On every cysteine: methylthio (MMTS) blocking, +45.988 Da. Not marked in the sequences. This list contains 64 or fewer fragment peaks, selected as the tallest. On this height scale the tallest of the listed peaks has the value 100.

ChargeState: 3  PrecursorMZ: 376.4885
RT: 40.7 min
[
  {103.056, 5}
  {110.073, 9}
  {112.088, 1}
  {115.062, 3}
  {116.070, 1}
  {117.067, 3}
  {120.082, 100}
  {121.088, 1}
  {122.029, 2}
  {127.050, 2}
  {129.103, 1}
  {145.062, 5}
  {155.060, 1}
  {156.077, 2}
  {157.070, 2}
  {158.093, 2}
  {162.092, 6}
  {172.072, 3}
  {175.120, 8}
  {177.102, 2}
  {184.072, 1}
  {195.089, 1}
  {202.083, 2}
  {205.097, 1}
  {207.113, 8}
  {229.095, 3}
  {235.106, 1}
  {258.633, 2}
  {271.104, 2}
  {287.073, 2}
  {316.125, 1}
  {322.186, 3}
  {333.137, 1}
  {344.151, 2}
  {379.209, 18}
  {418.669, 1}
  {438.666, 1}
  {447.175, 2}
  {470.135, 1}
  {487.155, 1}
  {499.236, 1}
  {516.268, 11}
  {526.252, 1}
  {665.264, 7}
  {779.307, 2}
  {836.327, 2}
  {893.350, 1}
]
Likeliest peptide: FSGGNCHGFR - confident, 99%
PTMs: only the fixed ones
Monoisotopic mass: 1126.4437 Da
Mass error: +0.0 ppm
Cleavages seen: 8 of 9
Observed mass: 1126.444 Da
Order taken from the database: F1-S2
Explained peaks: {"y1": 175.120, "y2": 322.186, "y3": 379.209, "y4": 516.268, "y4++": 258.633, "y5": 665.264, "y5++": 333.137, "y6": 779.307, "y7": 836.327, "y7++": 418.669, "y8": 893.350, "y8++": 447.175, "b2": 235.106, "y1-NH3": 158.093, "y4-NH3": 499.236, "y8-NH3++": 438.666, "a2": 207.113, "internal-SG-CO": 117.067, "internal-SG-H2O": 127.050, "internal-SG": 145.062, "internal-GN": 172.072, "internal-GF-CO": 177.102, "internal-SGG-H2O": 184.072, "internal-HG": 195.089, "internal-SGG": 202.083, "internal-GF": 205.097, "internal-GGN": 229.095, "internal-SGGN": 316.125, "immonium H": 110.073, "immonium R-NH3": 112.088, "immonium F": 120.082}

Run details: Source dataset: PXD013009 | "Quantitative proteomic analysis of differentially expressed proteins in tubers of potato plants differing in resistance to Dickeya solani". The sample was prepared from Solanum tuberosum. Sample details: material: tuber tissue. Digestion was done with trypsin. Mass spectrometer used: Q Exactive.